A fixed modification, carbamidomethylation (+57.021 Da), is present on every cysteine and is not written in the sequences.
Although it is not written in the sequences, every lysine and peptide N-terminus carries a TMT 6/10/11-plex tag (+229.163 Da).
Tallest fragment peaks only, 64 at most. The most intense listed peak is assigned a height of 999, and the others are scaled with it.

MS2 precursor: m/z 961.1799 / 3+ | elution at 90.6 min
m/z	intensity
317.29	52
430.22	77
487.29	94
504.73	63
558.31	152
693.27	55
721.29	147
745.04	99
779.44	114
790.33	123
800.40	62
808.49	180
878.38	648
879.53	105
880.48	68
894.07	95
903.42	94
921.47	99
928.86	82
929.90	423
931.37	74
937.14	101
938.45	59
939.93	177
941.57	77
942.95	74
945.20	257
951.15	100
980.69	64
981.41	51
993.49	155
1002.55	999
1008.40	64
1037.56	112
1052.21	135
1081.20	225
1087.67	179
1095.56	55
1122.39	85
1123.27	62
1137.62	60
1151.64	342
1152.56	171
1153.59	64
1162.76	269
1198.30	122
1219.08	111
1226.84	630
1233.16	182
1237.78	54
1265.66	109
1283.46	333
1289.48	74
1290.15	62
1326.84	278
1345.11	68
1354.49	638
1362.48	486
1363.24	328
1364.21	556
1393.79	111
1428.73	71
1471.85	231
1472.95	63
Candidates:
1) SLGAYSISSGIQPIREDVAQYIER | high
Mods: only the fixed ones; Molecular formula: C124[13C]4H206N33[15N]O41; Bond coverage: 20 of 23; Source protein: Alanine aminotransferase 1 (Gpt, Q8QZR5); Protein positions: 119-142; Species: Mus musculus
Assignments:
* 317.29 = b1+
* 430.22 = b2+
* 487.29 = b3+
* 504.73 = b8++
* 558.31 = b4+
* 721.29 = b5+ or y19+++
* 745.04 = y12++
* 779.44 = y6+
* 790.33 = b6-H2O+
* 808.49 = b6+
* 878.38 = y7+
* 879.53 = y7+ isotope
* 894.07 = y15++
* 903.42 = b7-H2O+
* 921.47 = b7+
* 945.20 = b16++
* 993.49 = y8+
* 1002.55 = b17++
* 1008.40 = b8+
* 1037.56 = y18++
* 1052.21 = b18++
* 1081.20 = y19++
* 1087.67 = b19++
* 1095.56 = b9+
* 1122.39 = y9+
* 1123.27 = y9+ isotope
* 1151.64 = b20++
* 1162.76 = y20++
* 1198.30 = y21++
* 1226.84 = y22++
* 1233.16 = b21++
* 1265.66 = b11+
* 1283.46 = y23++
* 1290.15 = b22++
* 1345.11 = b23-H2O++
* 1354.49 = b23++
* 1393.79 = b12+

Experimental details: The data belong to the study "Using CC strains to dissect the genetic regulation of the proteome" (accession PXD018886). Organism(s): Mus musculus. Sample conditions: material: liver; strain: Collaborative Cross inbred strains (mixed); mixed: 10 Collaborative Cross mice of both sexes plus pooled reference channel. enzyme=trypsin. Acquisition: CID on Orbitrap Fusion Lumos. Fragment m/z values are accurate only to about 0.5.